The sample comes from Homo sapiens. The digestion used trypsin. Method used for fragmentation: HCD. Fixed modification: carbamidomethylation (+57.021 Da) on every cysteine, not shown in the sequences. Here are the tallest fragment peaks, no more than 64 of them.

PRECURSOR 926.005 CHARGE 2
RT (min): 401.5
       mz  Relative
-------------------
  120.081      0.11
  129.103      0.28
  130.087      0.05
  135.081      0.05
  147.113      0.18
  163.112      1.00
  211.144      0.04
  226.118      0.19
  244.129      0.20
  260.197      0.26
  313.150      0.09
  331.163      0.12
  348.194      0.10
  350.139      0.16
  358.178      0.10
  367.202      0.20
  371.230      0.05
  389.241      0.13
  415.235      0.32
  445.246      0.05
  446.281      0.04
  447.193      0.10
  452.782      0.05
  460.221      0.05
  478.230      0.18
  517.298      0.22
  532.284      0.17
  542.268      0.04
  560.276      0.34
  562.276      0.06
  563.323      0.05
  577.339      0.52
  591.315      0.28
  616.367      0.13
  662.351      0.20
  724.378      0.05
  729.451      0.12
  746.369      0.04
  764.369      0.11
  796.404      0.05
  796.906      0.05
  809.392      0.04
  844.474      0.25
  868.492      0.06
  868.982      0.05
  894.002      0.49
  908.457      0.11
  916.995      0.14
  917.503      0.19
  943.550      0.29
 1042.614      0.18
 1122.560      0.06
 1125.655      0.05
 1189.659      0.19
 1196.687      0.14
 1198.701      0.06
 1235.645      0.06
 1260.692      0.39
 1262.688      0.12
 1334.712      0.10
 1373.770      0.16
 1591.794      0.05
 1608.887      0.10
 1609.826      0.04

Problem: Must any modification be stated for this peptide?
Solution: Yes (oxidation on M7).

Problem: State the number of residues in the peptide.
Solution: 16 residues.

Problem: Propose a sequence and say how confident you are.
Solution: DKSFLAM(ox)VVDIVQELK
ID confidence: secure

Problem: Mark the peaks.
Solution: 894.002 precursor-CH4SO++, 1260.692 y11, 943.550 y8, 129.103 y1-H2O, 591.315 b5, 260.197 y2, 844.474 y7, 517.298 y4, 244.129 b2, 662.351 b6, 226.118 b2-H2O, 917.503 precursor-NH3++, 1189.659 y10, 478.230 b4, 1042.614 y9, 147.113 y1, 1373.770 y12, 916.995 precursor-H2O++, 1196.687 y11-CH4SO, 389.241 y3, 616.367 y5, 331.163 b3, 729.451 y6, 908.457 b8, 120.081 imm F, 1334.712 b12, 348.194 SFL internal, 313.150 b3-H2O, 1122.560 b10, 868.492 y15++, 1235.645 b11, 371.230 y3-H2O, 1125.655 y10-CH4SO, 563.323 a5, 1591.794 b14, 796.906 b14++ isotope, 130.087 y1-NH3, 460.221 b4-H2O, 796.404 b14++, 809.392 b7